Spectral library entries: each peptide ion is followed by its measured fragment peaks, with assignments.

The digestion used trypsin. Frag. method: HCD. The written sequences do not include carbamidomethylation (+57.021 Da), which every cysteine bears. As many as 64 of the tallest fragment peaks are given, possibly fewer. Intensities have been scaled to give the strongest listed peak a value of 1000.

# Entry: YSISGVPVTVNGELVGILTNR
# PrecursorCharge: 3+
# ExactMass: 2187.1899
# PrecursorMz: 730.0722
• 673.3986 = 1000 (y6)
• 772.4669 = 379 (y7)
• 487.2509 = 327
• 503.2929 = 255 (y4)
• 885.5544 = 216 (y8)
• 390.2092 = 178 (y3)
• 1185.6584 = 177 (y11)
• 758.3669 = 172
• 905.4355 = 171
• 634.2961 = 161
• 616.3790 = 132 (y5)
• 657.3381 = 130
• 1071.6145 = 128 (y10)
• 589.2975 = 125 (b6-H2O)
• 426.2345 = 118
• 298.1756 = 116 (PVT internal)
• 697.3501 = 116
• 586.3191 = 105
• 607.3080 = 104 (b6)
• 280.1653 = 88 (PVT-H2O internal)
• 218.1495 = 82
• 169.1333 = 77 (VP-CO internal)
• 197.1282 = 76 (VP internal)
• 1385.7736 = 75 (y13)
• 201.1230 = 70 (SI internal)
• 563.2591 = 70
• 251.1026 = 64 (b2)
• 810.4362 = 63
• 175.1192 = 62 (y1)
• 226.1183 = 61
• 728.3541 = 61
• 1014.5955 = 59 (y9)
• 680.3292 = 59
• 476.2114 = 59
• 606.2985 = 57
• 327.1659 = 56
• 1313.6853 = 55
• 579.3151 = 54 (a6)
• 388.1965 = 53
• 416.1931 = 53
• 289.1614 = 53 (y2)
• 346.1756 = 53 (b3-H2O)
• 379.2347 = 53
• 270.1081 = 53
• 313.1510 = 51
• 469.2420 = 50
• 301.1150 = 49 (NGE internal)
• 173.1284 = 49 (SI-CO internal)
• 511.2914 = 49
• 929.4510 = 48
• 244.1287 = 48
• 278.1490 = 47
• 911.4382 = 45
• 669.3538 = 44
• 397.2454 = 44 (VPVT internal)
• 679.3389 = 42
• 269.1251 = 41
• 568.3062 = 40 (PVTVNG internal)
• 1216.6327 = 39
• 701.3472 = 39
• 1284.7285 = 38 (y12)
• 1285.7057 = 38
• 535.2645 = 36
• 223.1076 = 36 (a2)
P(correct): 99%